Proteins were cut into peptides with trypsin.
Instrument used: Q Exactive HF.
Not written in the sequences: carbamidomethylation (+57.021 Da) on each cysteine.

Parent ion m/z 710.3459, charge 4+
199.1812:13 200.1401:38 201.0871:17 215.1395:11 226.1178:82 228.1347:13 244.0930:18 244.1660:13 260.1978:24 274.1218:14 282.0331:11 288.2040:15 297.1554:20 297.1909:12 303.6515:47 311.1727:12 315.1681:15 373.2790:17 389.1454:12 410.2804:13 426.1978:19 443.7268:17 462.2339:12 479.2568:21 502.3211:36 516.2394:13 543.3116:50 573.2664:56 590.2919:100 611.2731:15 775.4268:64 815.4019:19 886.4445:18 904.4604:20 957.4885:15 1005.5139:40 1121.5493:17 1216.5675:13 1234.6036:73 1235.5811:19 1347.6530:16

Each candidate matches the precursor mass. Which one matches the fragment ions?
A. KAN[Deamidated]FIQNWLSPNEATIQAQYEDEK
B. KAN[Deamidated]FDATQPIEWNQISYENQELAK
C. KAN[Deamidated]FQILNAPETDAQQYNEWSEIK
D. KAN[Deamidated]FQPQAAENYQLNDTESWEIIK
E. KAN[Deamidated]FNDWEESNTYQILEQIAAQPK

D. The b and y ion matches total 3 for A, 4 for B, 5 for C, 16 for D and 4 for E.

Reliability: very likely
Interpreted peaks:
200.1401	b2
201.0871	internal AE
226.1178	internal QP
228.1347	internal LN
244.0930	internal EN
260.1978	y2
297.1554	b3-H2O
315.1681	b3
373.2790	y3
443.7268	b8++
462.2339	b4
502.3211	y4
573.2664	b5-NH3
590.2919	b5
611.2731	internal PQAAEN
775.4268	y6
815.4019	b7
886.4445	b8
904.4604	y7
957.4885	b9
1005.5139	y8
1216.5675	y10-H2O
1234.6036	y10
1347.6530	y11